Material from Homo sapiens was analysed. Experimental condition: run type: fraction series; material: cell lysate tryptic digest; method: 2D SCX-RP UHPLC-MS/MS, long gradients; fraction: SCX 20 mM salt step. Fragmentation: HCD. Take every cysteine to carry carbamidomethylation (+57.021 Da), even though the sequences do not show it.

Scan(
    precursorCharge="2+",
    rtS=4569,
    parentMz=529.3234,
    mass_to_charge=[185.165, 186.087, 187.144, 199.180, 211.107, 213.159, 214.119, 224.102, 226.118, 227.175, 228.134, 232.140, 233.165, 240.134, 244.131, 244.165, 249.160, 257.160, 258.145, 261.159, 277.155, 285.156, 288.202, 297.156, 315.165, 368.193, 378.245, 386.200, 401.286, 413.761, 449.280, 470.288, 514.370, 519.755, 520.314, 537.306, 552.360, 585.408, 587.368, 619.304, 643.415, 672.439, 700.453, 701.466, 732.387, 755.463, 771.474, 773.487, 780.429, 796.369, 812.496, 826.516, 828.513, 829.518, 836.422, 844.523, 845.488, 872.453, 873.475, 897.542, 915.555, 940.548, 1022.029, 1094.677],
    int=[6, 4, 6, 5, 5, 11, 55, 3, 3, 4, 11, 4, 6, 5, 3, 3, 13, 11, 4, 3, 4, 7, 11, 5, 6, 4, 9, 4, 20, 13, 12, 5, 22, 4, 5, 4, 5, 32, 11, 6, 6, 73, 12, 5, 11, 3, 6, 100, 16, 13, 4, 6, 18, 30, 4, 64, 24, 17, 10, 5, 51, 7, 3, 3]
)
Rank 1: AAAATSALLLR (very strong, 99%)
Modifications: none; Elemental formula: C46H84N14O14; Intensity explained: 62%; Bond coverage: 8 of 10; Species: Homo sapiens; Precursor neutral mass: 1056.632 Da; Stretches of unproven order: L10-R11
Annotation: internal-LL-CO (199.180), b3 (214.119), internal-AAT-H2O (226.118), internal-LL (227.175), internal-AAT (244.131), a4 (257.160), b4 (285.156), y2 (288.202), internal-AAAT (315.165), b5-H2O (368.193), y7-H2O^2 (378.245), b5 (386.200), y3 (401.286), y8-H2O^2 (413.761), y9-H2O^2 (449.280), y4 (514.370), parent-H2O^2 (520.314), y5 (585.408), y6 (672.439), y7 (773.487), y8-H2O (826.516), y8 (844.523), y9-H2O (897.542), y9 (915.555)